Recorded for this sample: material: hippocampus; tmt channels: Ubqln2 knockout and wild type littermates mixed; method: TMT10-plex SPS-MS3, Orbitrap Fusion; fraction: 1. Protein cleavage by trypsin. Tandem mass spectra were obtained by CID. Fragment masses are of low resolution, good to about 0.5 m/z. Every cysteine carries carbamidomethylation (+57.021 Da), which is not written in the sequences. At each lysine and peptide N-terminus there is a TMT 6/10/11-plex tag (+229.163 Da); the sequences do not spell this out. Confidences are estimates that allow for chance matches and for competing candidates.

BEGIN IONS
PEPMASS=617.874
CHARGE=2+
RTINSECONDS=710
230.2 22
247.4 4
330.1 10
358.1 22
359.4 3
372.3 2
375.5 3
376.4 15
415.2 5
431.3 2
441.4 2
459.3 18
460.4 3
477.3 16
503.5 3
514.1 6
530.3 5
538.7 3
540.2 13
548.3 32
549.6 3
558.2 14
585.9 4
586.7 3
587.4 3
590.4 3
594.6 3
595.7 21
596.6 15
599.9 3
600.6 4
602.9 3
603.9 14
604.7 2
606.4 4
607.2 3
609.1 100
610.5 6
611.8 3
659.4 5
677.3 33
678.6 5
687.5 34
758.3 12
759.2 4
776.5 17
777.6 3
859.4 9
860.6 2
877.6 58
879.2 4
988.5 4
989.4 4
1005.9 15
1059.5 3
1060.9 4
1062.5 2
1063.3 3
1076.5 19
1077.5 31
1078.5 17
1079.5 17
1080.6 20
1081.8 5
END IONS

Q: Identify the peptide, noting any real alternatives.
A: QTVEATK, 0.99

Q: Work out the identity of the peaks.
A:
- 330.1: a1
- 358.1: b1
- 376.4: y1
- 431.3: a2
- 459.3: b2
- 477.3: y2
- 540.2: b3-18
- 548.3: y3
- 558.2: b3
- 609.1: p-18(2+)
- 677.3: y4
- 687.5: b4
- 758.3: b5
- 759.2: b5 13C
- 776.5: y5
- 777.6: y5 13C
- 859.4: b6
- 877.6: y6

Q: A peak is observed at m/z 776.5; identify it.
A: The ion observed at m/z 776.5 is y5. It represents the last 5 residues (VEATK), charge 1+.